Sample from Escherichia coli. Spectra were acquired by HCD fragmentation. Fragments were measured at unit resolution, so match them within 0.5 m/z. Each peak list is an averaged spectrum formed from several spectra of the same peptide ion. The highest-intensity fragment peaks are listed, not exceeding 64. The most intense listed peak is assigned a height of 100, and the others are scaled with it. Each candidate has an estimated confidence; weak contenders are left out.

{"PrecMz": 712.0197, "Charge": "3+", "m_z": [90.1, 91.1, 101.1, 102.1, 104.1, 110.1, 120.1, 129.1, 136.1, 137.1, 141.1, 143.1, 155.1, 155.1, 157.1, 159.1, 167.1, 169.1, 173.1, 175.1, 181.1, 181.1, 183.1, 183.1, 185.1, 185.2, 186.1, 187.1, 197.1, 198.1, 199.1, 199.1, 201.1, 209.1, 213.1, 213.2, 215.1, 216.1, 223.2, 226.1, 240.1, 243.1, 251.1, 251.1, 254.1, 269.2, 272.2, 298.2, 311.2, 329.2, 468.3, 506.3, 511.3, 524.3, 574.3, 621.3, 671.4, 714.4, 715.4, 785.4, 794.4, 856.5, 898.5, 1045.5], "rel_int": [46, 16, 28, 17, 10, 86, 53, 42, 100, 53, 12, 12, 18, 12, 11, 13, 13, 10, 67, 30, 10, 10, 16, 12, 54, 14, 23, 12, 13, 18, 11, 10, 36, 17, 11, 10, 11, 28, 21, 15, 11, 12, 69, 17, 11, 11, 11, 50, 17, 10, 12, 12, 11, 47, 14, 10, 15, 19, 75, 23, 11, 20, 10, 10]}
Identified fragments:
| m/z | ion |
|---|---|
| 173.1 | a2 |
| 183.1 | b2-H2O |
| 201.1 | b2 |
| 254.1 | b3-H2O |
| 272.2 | b3 |
| 794.4 | y7 |
Peptide: SLATAAGAVAGGVAGQ[+0.9840]GVQSAM[+15.9949]NK[+0.9840] - 0.20 or SLATAAGAVAGGVAGQGVQSAM[+15.9949]N[+0.9840]K[+0.9840] - 0.20 or SLATAAGAVAGGVAGQGVQ[+0.9840]SAM[+15.9949]NK[+0.9840] - 0.15 or anything else - 0.45
These differ only in where the modification sits.